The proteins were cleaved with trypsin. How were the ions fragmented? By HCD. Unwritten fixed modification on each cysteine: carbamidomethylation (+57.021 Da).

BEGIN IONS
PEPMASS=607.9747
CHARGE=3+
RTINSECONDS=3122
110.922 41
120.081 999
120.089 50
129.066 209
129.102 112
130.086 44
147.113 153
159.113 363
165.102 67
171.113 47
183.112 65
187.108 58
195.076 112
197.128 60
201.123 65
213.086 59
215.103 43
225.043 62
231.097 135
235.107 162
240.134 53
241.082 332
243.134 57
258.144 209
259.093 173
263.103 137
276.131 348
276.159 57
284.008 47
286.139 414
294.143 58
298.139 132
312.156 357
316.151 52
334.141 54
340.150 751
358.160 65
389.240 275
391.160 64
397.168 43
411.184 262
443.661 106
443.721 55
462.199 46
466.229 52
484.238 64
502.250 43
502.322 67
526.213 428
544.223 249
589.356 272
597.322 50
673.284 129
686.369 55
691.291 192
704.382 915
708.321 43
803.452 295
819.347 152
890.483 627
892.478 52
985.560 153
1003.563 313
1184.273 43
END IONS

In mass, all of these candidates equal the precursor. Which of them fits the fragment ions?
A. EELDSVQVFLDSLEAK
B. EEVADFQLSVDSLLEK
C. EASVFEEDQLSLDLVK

B
Number of matched b and y ions: 2 for A, 14 for B and 1 for C.

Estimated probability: 0.99
Fragment assignments: imm F (120.081); y1-H2O (129.102); y1-NH3 (130.086); y1 (147.113); internal-SV-CO (159.113); internal-VA (171.113); internal-LS-H2O (183.112); internal-SV (187.108); internal-LS (201.123); internal-VD (215.103); a2 (231.097); internal-DF-CO (235.107); b2-H2O (241.082); internal-LE (243.134); y2-H2O (258.144); b2 (259.093); internal-DF (263.103); y2 (276.159); internal-VAD (286.139); internal-DSL-H2O (298.139); internal-DSL (316.151); internal-ADF (334.141); b3-H2O (340.150); b3 (358.160); y3 (389.240); internal-DFQ (391.160); b4-H2O (411.184); internal-ADFQ (462.199); y4 (502.322); b5-H2O (526.213); b5 (544.223); y5 (589.356); b6-H2O (673.284); y6-H2O (686.369); b6 (691.291); y6 (704.382); y7 (803.452); b7 (819.347); y8 (890.483); y9-H2O (985.560); y9 (1003.563)